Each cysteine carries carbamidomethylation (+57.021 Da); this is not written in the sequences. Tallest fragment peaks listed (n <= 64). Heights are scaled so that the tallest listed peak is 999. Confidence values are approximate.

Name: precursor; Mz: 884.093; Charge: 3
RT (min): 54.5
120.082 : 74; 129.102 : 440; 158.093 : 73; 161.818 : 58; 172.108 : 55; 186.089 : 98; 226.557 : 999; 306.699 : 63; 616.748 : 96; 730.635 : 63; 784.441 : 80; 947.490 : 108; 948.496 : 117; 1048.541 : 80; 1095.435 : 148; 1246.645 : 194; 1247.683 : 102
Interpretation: NAGPQQPHSSSAQNPTTYSYVFIR - low
Observed mass: 2649.257 Da
Assigned peaks:
120.08 immonium F
158.09 a2
186.09 b2
784.44 y6
947.49 y7
948.50 y7 iso1
1048.54 y8
1246.65 y10

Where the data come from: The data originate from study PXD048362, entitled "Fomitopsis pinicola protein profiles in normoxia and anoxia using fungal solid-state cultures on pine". The material is from Fomitopsis pinicola. The protease here was trypsin. The mass spectrometer used for acquisition was Orbitrap Exploris 480.